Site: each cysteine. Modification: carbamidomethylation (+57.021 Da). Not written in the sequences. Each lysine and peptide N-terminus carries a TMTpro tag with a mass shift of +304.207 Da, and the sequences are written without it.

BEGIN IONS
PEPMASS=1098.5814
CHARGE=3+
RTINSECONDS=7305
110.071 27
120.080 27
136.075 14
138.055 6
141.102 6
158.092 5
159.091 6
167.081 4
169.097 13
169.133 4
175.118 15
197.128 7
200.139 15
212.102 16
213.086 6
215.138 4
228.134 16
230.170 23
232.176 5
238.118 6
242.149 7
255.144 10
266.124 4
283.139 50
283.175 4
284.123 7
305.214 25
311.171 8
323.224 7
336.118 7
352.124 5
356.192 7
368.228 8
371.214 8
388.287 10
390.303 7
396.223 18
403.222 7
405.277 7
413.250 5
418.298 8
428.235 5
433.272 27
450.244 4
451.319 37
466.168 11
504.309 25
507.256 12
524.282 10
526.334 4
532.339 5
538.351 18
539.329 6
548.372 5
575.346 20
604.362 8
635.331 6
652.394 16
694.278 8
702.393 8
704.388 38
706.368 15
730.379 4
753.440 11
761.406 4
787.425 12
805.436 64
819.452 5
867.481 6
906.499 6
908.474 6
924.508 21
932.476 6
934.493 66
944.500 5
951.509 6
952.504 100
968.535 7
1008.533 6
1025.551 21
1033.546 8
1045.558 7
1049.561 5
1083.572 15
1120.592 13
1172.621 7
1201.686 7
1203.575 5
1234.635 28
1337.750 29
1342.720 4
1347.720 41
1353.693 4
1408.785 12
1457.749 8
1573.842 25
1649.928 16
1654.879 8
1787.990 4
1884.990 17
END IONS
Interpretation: QAAETFPANIQVVYDGLFGTNTNSK - secure, 99%
Molecular formula: C135[13C]14H231N33[15N]4O46; Error: -0.0 ppm; Backbone bonds with an ion: 20 of 24; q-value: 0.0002; Protein's organism: Mus musculus; Precursor neutral mass: 3292.722 Da
Peak annotations:
  451.32 y1
  538.35 y2
  652.39 y3
  753.44 y4
  867.48 y5
  968.54 y6
  1025.55 y7
  1172.62 y8
  1342.72 y10
  1457.75 y11
  433.27 b1
  504.31 b2
  575.35 b3
  704.39 b4
  805.44 b5
  952.50 b6
  1049.56 b7
  1120.59 b8
  1234.64 b9
  1347.72 b10
  951.51 y6-NH3
  1008.53 y7-NH3
  787.43 b5-H2O
  934.49 b6-H2O
  405.28 a1
  924.51 a6
  141.10 internal-PA-CO
  169.10 internal-PA
  200.14 internal-NI-CO
  228.13 internal-NI
  242.15 internal-IQ
  283.14 internal-PAN
  336.12 internal-YDG
  356.19 internal-NIQ
  396.22 internal-PANI
  524.28 internal-PANIQ
  120.08 immonium F
  136.08 immonium Y
  305.21 whole tag

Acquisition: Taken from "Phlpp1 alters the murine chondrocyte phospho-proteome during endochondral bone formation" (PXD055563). The material is from Mus musculus. Experimental condition: material: chondrocytes; extract: total protein (unenriched); fraction: 01. The digest was prepared with trypsin. The spectra were recorded on Orbitrap Fusion Lumos.